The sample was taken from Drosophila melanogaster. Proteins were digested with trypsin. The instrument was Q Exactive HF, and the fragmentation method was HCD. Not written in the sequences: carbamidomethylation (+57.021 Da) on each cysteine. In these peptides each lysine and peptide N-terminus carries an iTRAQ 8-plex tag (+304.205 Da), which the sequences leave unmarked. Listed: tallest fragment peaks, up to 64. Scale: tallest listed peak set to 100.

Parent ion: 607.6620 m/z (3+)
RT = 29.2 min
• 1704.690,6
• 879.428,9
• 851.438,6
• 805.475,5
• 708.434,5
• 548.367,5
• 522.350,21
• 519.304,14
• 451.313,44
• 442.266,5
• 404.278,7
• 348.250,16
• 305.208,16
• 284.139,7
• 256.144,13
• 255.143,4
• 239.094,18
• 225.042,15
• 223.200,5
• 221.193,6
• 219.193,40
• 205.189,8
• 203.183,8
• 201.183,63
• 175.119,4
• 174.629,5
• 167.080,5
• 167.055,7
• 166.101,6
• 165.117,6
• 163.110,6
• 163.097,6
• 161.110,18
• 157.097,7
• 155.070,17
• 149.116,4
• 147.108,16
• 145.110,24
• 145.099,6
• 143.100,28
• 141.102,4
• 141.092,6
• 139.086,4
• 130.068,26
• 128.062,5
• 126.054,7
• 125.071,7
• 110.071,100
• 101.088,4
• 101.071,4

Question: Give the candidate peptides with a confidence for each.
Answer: VDESGSHPWAK, probability 99%

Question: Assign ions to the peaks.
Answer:
y1	451.313
y2	522.350
y3	708.434
y4	805.475
b1	404.278
b2	519.304
b6	879.428
a6	851.438
H immonium	110.071
cleaved tag	305.208

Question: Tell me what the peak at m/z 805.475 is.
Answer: The peak at m/z 805.475 is y4: the last 4 residues (PWAK), charge 1+.

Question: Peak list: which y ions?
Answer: y1, y2, y3 and y4.

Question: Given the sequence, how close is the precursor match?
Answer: Calculated m/z 607.6632 implies an error of -2.0 ppm.

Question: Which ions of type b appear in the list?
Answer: b1, b2 and b6.